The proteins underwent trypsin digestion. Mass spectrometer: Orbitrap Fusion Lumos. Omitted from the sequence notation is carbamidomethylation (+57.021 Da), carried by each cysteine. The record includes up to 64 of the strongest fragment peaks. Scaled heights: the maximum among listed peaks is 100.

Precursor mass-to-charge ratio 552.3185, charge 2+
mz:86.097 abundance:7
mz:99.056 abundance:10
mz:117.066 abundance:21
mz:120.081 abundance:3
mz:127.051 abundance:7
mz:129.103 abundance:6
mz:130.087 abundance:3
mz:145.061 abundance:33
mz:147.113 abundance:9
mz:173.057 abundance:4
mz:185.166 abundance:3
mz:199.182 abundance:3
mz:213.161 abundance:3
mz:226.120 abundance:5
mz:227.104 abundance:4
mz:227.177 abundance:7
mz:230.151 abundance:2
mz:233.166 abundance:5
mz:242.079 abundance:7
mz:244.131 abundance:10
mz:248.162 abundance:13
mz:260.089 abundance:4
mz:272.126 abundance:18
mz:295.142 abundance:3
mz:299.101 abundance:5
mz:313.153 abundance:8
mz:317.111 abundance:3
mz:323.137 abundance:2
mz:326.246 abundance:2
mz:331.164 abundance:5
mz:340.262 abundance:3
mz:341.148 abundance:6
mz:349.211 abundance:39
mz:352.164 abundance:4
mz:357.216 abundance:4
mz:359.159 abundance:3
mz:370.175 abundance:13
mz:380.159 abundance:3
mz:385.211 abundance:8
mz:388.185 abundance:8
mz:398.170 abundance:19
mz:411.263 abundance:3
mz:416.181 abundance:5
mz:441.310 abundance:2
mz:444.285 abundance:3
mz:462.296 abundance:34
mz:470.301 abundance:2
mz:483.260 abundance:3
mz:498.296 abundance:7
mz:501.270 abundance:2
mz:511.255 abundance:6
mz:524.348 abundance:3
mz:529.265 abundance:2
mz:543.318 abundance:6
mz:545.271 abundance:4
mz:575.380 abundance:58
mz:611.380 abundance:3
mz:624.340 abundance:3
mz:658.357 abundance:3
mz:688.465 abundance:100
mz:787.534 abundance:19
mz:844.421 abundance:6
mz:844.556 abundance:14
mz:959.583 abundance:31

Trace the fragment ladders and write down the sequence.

The neutral mass calculated from the precursor m/z 552.3185 and charge 2+ is 1102.622 Da.

Take water plus a proton (19.018) as the start and read the y series from the C-terminus:
y1 147.113: +128.095 = K
y2 248.162: +101.049 = T
y3 349.211: +101.049 = T
y4 462.296: +113.085 = L/I
y5 575.380: +113.084 = L/I
y6 688.465: +113.085 = L/I
y7 787.534: +99.069 = V
y8 844.556: +57.022 = G
y9 959.583: +115.027 = possibly D
From the last y ion up to MH+: 144.05 = possibly G + S

b series | from N-terminus | start H+ (1.007):
b2 145.061: +144.054 = possibly G + S
b3 260.089: +115.028 = possibly D
b4 317.111: +57.022 = G
b5 416.181: +99.070 = V
b6 529.265: +113.084 = L/I

That gives [gap 144.054][gap 115.028]GVLLLTTK; these steps do not settle the rest. Read L as L or I.

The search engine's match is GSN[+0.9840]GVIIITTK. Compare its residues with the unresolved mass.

The gap of 144.054 is GS, calculated 144.053.
The gap of 115.028 is N[+0.9840], calculated 115.027.
Peptide mass: 1102.623 Da (calculated).

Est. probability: 0.99
Annotation:
* 86.097 = immonium L/I
* 117.066 = a2
* 127.051 = b2-H2O
* 129.103 = y1-H2O
* 130.087 = y1-NH3
* 145.061 = b2
* 147.113 = y1
* 173.057 = int(N[+0.9840]G)
* 185.166 = int(VI-CO)
* 199.182 = int(II-CO)
* 213.161 = int(VI)
* 227.177 = int(II)
* 230.151 = y2-H2O
* 242.079 = b3-H2O
* 248.162 = y2
* 260.089 = b3
* 272.126 = int(N[+0.9840]GV)
* 299.101 = b4-H2O
* 317.111 = b4
* 326.246 = int(VII)
* 340.262 = int(III)
* 349.211 = y3
* 359.159 = int(SN[+0.9840]GV)
* 385.211 = int(N[+0.9840]GVI)
* 388.185 = a5
* 398.170 = b5-H2O
* 416.181 = b5
* 441.310 = int(IIIT)
* 444.285 = y4-H2O
* 462.296 = y4
* 501.270 = a6
* 511.255 = b6-H2O
* 529.265 = b6
* 543.318 = p-H2O++
* 575.380 = y5
* 624.340 = b7-H2O
* 688.465 = y6
* 787.534 = y7
* 844.556 = y8
* 959.583 = y9